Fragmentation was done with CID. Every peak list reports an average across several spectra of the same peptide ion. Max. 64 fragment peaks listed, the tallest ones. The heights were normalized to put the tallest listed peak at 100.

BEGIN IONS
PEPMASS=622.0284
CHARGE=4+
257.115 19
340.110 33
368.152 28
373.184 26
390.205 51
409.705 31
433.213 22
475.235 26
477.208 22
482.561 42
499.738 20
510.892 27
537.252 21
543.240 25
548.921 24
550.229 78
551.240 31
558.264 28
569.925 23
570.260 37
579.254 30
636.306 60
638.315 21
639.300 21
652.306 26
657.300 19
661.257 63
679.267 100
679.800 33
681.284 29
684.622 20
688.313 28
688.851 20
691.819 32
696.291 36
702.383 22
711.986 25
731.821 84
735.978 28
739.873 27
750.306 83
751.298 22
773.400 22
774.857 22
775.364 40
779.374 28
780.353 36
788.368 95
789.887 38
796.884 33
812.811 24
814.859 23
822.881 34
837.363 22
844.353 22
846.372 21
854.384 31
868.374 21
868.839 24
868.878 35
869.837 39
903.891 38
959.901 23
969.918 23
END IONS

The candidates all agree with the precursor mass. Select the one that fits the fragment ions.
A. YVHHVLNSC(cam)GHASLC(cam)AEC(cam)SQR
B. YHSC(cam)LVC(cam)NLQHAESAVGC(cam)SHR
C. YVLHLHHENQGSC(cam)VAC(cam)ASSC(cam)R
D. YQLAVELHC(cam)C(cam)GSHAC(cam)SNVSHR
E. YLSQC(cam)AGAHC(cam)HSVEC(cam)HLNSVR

A: YVHHVLNSC(cam)GHASLC(cam)AEC(cam)SQR.

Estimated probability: 99%
Annotation:
m/z 390.205: y3+
m/z 550.229: y4+
m/z 679.267: y5+
m/z 750.306: y6+
m/z 868.839: y15++
m/z 537.252: b4+
m/z 636.306: b5+
m/z 688.313: b12++
m/z 731.821: b13++
m/z 788.368: b14++
m/z 868.374: b15++
m/z 579.254: b15+++
m/z 903.891: b16++
m/z 373.184: y3-NH3+
m/z 661.257: y5-H2O+
m/z 679.800: b12-NH3++
m/z 779.374: b14-H2O++
m/z 959.901: b17-NH3++
m/z 551.240: y4+ isotope
m/z 751.298: y6+ isotope
m/z 868.878: b15++ isotope